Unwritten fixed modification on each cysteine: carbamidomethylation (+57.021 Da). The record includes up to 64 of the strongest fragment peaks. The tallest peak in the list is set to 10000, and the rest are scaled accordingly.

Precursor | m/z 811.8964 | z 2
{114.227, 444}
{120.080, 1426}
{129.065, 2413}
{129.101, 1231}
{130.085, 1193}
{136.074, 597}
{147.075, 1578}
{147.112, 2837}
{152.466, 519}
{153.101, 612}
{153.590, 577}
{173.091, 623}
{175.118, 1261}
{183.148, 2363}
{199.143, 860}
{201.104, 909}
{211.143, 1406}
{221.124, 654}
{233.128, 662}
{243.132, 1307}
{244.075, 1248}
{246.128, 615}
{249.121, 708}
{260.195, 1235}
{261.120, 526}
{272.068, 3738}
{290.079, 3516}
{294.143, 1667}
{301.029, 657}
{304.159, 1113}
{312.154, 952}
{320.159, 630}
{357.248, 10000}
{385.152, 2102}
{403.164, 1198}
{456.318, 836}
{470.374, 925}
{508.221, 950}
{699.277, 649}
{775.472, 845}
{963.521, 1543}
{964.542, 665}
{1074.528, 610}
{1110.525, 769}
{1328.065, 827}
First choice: ECLEQGMTFAVPLK [very strong]
Modifications: only the fixed ones
Molecular formula: C71H115N17O22S2
Backbone bonds with an ion: 8 of 13
Protein: DNA-directed RNA polymerase subunit beta (rpoB, A0A0K2GAJ6)
Location: 88-101
Ions assigned:
* 357.248 = y3
* 272.068 = b2-H2O
* 290.079 = b2
* 147.112 = y1
* 183.148 = int. PL-CO
* 385.152 = b3-H2O
* 963.521 = y9
* 120.080 = immonium F
* 211.143 = int. PL
* 243.132 = int. LE
* 260.195 = y2
* 129.101 = y1-H2O
* 403.164 = b3
* 130.085 = y1-NH3
* 775.472 = y7
* 456.318 = y4
* 249.121 = int. TF
* 699.277 = b6-H2O
* 320.159 = int. TFA

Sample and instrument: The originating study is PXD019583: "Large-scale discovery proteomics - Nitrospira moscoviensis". The sample under study is from Nitrospira moscoviensis. For digestion, trypsin was used. Tandem mass spectra were obtained on Q Exactive.